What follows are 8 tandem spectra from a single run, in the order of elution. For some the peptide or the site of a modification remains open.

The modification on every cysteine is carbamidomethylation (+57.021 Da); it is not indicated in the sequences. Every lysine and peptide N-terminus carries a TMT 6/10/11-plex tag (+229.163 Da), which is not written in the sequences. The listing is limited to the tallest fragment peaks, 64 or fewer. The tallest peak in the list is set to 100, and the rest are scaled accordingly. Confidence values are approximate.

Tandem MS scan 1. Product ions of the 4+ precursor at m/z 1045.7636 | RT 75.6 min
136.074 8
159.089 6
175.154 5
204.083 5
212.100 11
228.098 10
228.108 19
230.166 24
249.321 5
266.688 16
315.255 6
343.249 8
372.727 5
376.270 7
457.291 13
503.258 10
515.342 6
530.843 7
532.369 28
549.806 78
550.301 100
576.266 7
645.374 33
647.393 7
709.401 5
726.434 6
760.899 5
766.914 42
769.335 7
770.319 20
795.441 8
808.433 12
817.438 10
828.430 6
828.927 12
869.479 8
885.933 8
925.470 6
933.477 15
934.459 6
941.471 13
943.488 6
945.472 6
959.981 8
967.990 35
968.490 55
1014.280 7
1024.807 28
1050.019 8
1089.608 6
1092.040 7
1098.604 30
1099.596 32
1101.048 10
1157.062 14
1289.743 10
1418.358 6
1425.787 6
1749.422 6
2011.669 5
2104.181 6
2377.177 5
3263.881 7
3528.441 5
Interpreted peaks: 136.074 imm Y; 159.089 imm W; 212.100 int. NP; 230.166 cleaved tag; 266.688 y2²⁺; 315.255 a1; 343.249 b1; 372.727 y4²⁺; 457.291 b2; 515.342 y2-NH3; 530.843 b5²⁺; 532.369 y2; 550.301 y8²⁺; 645.374 b7²⁺; 647.393 y3; 709.401 b8²⁺; 726.434 y4-H2O; 766.914 b9²⁺; 808.433 b10-H2O²⁺; 817.438 b10²⁺; 885.933 y15²⁺; 934.459 y16²⁺; 967.990 b12²⁺; 968.490 b12²⁺ iso1; 1099.596 y8; 1157.062 b15²⁺; 1289.743 b7
Peptide: LNVFKNDQDTWDYTNPNLSGQGDPGSNPN[+0.9840]KR [0.98]
Precursor mass error: -14.7 ppm | Backbone bonds with an ion: 14 of 30 | Measured neutral mass: 4179.025 Da

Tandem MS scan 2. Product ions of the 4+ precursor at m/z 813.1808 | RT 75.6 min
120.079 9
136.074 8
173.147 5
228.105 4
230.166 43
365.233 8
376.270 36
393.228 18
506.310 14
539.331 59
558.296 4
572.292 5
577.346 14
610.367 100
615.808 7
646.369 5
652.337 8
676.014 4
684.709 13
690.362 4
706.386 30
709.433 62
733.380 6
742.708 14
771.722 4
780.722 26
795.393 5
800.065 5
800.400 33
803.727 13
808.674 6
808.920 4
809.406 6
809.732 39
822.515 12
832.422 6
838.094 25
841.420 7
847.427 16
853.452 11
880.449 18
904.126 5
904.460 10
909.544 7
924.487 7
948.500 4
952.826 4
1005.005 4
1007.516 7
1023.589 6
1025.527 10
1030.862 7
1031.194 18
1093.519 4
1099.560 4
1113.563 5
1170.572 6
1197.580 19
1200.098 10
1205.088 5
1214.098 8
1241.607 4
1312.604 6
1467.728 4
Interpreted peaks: 120.079 imm F; 136.074 imm Y; 230.166 cleaved tag; 365.233 a1; 376.270 y1; 393.228 b1; 506.310 b2; 539.331 y2; 577.346 b3; 610.367 y3; 646.369 y13³⁺; 652.337 b13³⁺; 676.014 b14³⁺; 684.709 y14³⁺; 706.386 b4; 709.433 y4; 742.708 b16³⁺; 780.722 b17³⁺; 808.674 p-NH3⁴⁺; 808.920 p-NH3⁴⁺ iso1; 809.732 b18³⁺; 822.515 y5; 847.427 b19³⁺; 853.452 b5; 880.449 b20³⁺; 904.126 b21³⁺; 904.460 b21³⁺ iso1; 909.544 y6; 924.487 b6; 952.826 y22³⁺; 1005.005 b14-NH3²⁺; 1007.516 b7-H2O; 1023.589 y7; 1025.527 b7; 1113.563 b16²⁺; 1170.572 b17²⁺; 1197.580 b9; 1205.088 b18-H2O²⁺; 1214.098 b18²⁺; 1312.604 b10
Peptide: YLAEFATGN[+0.9840]DRKEAAENSLVAYK at M+1 [0.90]
Backbone bonds with an ion: 18 of 22 | Measured neutral mass: 3248.694 Da (M+1 peak)

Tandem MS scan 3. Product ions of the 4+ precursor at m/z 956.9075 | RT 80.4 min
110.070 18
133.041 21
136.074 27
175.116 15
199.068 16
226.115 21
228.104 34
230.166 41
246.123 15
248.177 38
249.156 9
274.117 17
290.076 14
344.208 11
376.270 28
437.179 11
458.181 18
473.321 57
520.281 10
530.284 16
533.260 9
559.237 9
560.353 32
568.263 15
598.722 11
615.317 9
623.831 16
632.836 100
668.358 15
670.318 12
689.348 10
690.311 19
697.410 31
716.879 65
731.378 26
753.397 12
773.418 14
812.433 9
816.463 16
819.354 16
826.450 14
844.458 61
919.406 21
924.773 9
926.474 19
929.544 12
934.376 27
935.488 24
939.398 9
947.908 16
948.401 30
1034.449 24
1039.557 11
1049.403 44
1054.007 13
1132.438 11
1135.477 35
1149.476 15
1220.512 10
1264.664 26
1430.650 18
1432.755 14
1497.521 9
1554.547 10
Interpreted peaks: 110.070 imm H; 133.041 imm C(cam); 136.074 imm Y; 226.115 int. PQ; 230.166 cleaved tag; 246.123 int. LC-CO; 274.117 int. LC; 290.076 int. CE; 344.208 b1; 376.270 y1; 437.179 int. YLC; 473.321 y2; 520.281 y7²⁺; 530.284 b2; 560.353 y3; 568.263 int. PQIND; 623.831 y9-H2O²⁺; 632.836 y9²⁺; 668.358 y10²⁺; 690.311 b3; 697.410 y4; 716.879 y11²⁺; 773.418 y12²⁺; 812.433 y5; 819.354 b4; 926.474 y6; 934.376 b5; 1039.557 y7; 1049.403 b6; 1132.438 b7-CH4SO; 1264.664 y9; 1432.755 y11; 1497.521 b10; 1554.547 b11
Peptide: NWCEDDM[+15.9949]EN[+0.9840]GGCEYLCLPAPQINDHSPK [0.90]
Precursor mass error: -16.2 ppm | Backbone bonds with an ion: 19 of 27 | Measured neutral mass: 3823.601 Da

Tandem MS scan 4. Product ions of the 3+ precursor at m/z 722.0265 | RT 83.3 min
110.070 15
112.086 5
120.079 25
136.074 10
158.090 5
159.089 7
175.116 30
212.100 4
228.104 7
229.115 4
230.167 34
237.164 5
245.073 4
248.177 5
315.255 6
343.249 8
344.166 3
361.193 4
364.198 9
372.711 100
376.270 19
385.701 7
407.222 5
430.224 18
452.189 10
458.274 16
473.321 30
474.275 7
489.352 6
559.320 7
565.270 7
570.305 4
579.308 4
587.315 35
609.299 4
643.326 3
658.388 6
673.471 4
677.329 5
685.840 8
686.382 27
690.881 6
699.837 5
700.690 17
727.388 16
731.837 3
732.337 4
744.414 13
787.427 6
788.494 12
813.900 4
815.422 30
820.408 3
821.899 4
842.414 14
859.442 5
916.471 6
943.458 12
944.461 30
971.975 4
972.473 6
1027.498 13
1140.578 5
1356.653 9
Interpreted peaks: 112.086 imm R-NH3; 158.090 y1-NH3; 159.089 imm W; 175.116 y1; 229.115 int. EV; 230.167 cleaved tag; 245.073 int. DE; 315.255 a1; 343.249 b1; 344.166 y2-NH3; 361.193 y2; 364.198 y5-NH3²⁺; 372.711 y5²⁺; 430.224 y6²⁺; 458.274 b2; 474.275 y3; 559.320 a3; 570.305 int. NRIW; 587.315 b3; 658.388 a4; 686.382 b4; 700.690 p-CH4SO³⁺; 727.388 y5-NH3; 744.414 y5; 787.427 a5; 815.422 b5; 842.414 y6-NH3; 859.442 y6; 916.471 a6; 943.458 y7-NH3; 944.461 b6; 1027.498 b7-CH4SO; 1140.578 b8-CH4SO; 1356.653 b10-CH4SO
Peptide: IDEVEEM[+15.9949]LTN[+0.9840]NRIWR [0.90]
Precursor mass error: -11.8 ppm | Backbone bonds with an ion: 11 of 14 | Measured neutral mass: 2163.058 Da

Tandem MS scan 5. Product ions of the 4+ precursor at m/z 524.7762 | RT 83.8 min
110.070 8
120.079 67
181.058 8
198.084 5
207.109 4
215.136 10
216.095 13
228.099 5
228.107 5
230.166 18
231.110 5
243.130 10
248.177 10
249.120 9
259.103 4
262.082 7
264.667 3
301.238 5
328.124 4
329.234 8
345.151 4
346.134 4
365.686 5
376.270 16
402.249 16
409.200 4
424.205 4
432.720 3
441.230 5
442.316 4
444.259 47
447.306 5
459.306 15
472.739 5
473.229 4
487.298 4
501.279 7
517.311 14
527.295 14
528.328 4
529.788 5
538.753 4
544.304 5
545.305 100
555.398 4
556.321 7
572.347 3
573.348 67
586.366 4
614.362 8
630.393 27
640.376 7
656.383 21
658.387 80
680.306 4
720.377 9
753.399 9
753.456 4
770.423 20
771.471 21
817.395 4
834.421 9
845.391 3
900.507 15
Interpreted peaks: 120.079 imm F; 198.084 int. NT[-18.0106]; 215.136 int. TI; 216.095 int. SQ; 230.166 cleaved tag; 243.130 int. LE; 262.082 int. NM[+15.9949]; 301.238 a1; 329.234 b1; 376.270 y1; 409.200 y5-NH3²⁺; 444.259 b2; 459.306 y2; 472.739 y6-H2O²⁺; 473.229 y6-NH3²⁺; 517.311 a3; 527.295 b3-H2O; 545.305 b3; 556.321 y3-NH3; 573.348 y3; 630.393 a4; 640.376 b4-H2O; 656.383 y4-CH4SO; 658.387 b4; 720.377 y4; 753.456 b5-H2O; 770.423 y5-CH4SO; 771.471 b5; 817.395 y5-NH3; 834.421 y5; 900.507 b6
Peptide: VDTILEFSQNM[+15.9949]NT[-18.0106]K [0.90]
Precursor mass error: -12.8 ppm | Backbone bonds with an ion: 11 of 13 | Measured neutral mass: 2095.076 Da

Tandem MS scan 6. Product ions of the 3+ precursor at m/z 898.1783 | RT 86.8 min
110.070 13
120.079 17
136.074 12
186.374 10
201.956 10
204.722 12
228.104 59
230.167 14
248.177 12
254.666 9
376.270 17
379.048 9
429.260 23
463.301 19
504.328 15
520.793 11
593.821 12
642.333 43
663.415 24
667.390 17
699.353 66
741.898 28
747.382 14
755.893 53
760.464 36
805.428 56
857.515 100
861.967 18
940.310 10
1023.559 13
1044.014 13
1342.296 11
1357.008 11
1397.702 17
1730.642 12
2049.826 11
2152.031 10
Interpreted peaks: 230.167 cleaved tag; 376.270 y1; 429.260 y6²⁺; 463.301 y2; 520.793 b7²⁺; 642.333 b9²⁺; 663.415 y4; 699.353 b10²⁺; 747.382 b11-NH3²⁺; 755.893 b11²⁺; 760.464 y5; 805.428 b12²⁺; 857.515 y6; 861.967 b13²⁺; 1023.559 b7-NH3; 1397.702 b10
Peptide: SLRPEVEQN[+0.9840]NLVLIPPSLSK [0.85]; alternatively SLRPEVEQ[+0.9840]NNLVLIPPSLSK [0.10]
The peaks do not settle the modification site.
Precursor mass error: -16.5 ppm | Backbone bonds with an ion: 11 of 19 | Measured neutral mass: 2691.513 Da

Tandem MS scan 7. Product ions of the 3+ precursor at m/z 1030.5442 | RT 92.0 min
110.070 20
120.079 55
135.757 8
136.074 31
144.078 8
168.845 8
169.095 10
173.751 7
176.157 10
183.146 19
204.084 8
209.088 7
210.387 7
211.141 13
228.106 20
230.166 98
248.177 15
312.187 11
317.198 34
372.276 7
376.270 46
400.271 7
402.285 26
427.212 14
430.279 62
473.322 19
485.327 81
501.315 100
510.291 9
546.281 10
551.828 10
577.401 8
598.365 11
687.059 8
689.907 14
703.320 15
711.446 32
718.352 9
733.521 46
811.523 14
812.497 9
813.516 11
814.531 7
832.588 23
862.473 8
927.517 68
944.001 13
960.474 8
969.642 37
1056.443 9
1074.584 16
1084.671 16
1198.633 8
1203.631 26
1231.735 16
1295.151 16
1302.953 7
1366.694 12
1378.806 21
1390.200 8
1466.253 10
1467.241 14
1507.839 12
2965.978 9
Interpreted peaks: 110.070 imm H; 120.079 imm F; 136.074 imm Y; 169.095 int. AP; 183.146 int. PI-CO; 211.141 int. PI; 230.166 cleaved tag; 312.187 int. PIT; 317.198 b1; 376.270 y1; 402.285 a2; 427.212 int. PITD; 430.279 b2; 473.322 a3; 485.327 y4²⁺; 501.315 b3; 598.365 b4; 689.907 y7²⁺; 703.320 int. PITDFE; 711.446 b5; 733.521 y2; 812.497 b6; 832.588 y3; 927.517 b7; 969.642 y4; 1074.584 b8; 1084.671 y5; 1203.631 b9; 1231.735 y6; 1366.694 b10; 1378.806 y7; 1507.839 y8
Peptide: SIAPITDFEYSQEFFDHVKK at M+1 [0.55]; alternatively SIAPITDFEYSQ[+0.9840]EFFDHVKK [0.35]
Either deamidation, or the instrument picked a heavier isotope.
Measured neutral mass: 3088.611 Da (M+1 peak)

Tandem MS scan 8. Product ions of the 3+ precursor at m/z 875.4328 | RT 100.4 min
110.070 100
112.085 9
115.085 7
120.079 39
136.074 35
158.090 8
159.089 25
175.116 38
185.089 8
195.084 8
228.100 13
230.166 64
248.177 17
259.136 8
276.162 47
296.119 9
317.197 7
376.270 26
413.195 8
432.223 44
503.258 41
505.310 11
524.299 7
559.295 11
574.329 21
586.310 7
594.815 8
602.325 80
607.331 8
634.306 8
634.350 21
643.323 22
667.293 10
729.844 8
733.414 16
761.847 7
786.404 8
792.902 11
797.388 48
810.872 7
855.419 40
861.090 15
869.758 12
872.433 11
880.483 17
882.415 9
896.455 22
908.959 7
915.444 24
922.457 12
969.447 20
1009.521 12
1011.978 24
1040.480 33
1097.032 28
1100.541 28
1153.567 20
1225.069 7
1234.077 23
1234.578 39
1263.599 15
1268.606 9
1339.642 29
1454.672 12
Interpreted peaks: 112.085 imm R-NH3; 120.079 imm F; 158.090 y1-NH3; 159.089 imm W; 175.116 y1; 185.089 int. PS; 230.166 cleaved tag; 259.136 y2-NH3; 276.162 y2; 317.197 b1; 413.195 int. VPSE; 432.223 b2; 503.258 b3; 574.329 a4; 602.325 b4; 634.306 y5; 643.323 b10²⁺; 786.404 b6; 792.902 b12²⁺; 855.419 y14²⁺; 869.758 p-NH3³⁺; 882.415 y7; 915.444 b7; 922.457 b15²⁺; 969.447 y8; 1011.978 y17²⁺; 1040.480 y9; 1097.032 y19²⁺; 1153.567 y10; 1268.606 b10-NH3; 1339.642 y11; 1454.672 y12
Peptide: SDAVPSEVRDWLASTFTQQ[+0.9840]TR [0.75]; alternatively SDAVPSEVRDWLASTFTQ[+0.9840]QTR [0.25]
The peaks do not settle the modification site.
Measured neutral mass: 2623.277 Da

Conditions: organism=Mus musculus. The sample: run type: fraction series; material: striatum; mixed conditions: vehicle + L-dopa and sitagliptin + L-dopa; fraction: fraction 09. Peptides were produced with trypsin as the protease. Tandem mass spectra were obtained on Orbitrap Exploris 240 by means of HCD fragmentation.